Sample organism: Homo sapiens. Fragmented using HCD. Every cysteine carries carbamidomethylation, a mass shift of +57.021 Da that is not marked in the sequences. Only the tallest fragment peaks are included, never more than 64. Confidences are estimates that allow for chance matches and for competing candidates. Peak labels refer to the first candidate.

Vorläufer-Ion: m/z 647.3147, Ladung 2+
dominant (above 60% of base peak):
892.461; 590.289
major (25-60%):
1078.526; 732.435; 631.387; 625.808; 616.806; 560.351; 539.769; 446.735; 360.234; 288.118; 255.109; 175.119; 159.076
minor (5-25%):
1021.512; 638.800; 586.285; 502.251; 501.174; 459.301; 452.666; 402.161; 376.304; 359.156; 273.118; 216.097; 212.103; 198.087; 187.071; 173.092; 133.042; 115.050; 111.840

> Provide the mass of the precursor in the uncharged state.
By the relation M = (m/z − 1.00728) × 2, M is 1292.615 Da.

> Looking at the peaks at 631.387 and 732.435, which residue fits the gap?
Peak-to-peak difference 101.048; matches threonine (T), residue mass 101.048.

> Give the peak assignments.
175.119 = y1, 360.234 = y3, 459.301 = y4, 560.351 = y5, 631.387 = y6, 732.435 = y7, 892.461 = y8, 446.735 = y8²⁺, 1021.512 = y9, 1078.526 = y10, 539.769 = y10²⁺, 590.289 = y11²⁺, 115.050 = b1, 216.097 = b2, 273.118 = b3, 402.161 = b4, 502.251 = y9-H2O²⁺, 198.087 = b2-H2O, 255.109 = b3-H2O, 638.800 = precursor-NH3²⁺, 159.076 = int. TG, 173.092 = int. TA, 187.071 = int. GE, 288.118 = int. TGE, 133.042 = immonium C(cam)

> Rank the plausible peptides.
(carb)-ATGECTATVGKR
P(correct): 99%

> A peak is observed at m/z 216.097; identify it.
Assignment for m/z 216.097: b2, i.e. the first 2 residues (AT), charge 1+.

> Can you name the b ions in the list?
b1, b2, b3 and b4.

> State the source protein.
Kininogen-1 (KNG1, P01042), residues 103 to 114.

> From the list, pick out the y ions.
y1, y3, y4, y5, y6, y7, y8, y9, y10 and y11.